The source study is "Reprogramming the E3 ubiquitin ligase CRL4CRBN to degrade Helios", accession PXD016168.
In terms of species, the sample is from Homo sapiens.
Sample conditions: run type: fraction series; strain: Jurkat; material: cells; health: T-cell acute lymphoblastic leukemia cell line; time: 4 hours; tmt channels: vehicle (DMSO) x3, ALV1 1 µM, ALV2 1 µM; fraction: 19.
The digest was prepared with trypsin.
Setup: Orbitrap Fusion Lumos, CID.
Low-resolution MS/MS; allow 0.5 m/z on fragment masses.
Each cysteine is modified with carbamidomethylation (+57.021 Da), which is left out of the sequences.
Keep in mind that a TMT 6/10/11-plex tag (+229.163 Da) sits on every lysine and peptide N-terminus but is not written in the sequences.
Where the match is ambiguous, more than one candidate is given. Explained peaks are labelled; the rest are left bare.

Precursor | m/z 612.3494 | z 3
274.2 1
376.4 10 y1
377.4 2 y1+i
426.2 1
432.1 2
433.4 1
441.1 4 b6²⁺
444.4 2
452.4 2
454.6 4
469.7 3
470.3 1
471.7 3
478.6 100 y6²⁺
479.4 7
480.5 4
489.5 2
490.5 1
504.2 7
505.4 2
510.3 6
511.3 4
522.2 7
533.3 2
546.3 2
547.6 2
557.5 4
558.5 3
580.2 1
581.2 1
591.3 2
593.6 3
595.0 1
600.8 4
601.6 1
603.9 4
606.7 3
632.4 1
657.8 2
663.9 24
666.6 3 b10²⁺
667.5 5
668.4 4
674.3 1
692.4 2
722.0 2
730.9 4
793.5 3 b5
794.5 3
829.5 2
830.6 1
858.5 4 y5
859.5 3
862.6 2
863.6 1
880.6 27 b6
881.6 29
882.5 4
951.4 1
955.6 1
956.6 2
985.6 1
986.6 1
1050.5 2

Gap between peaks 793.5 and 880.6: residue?
The interval measures 87.1 and matches serine (S), residue mass 87.0.

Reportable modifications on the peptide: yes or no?
No, there is none to report.

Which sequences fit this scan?
1. YSISLSPPEQQK (secure)

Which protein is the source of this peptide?
Arf-GAP with coiled-coil, ANK repeat and PH domain-containing protein 2 (ACAP2, Q15057), residues 516 to 527.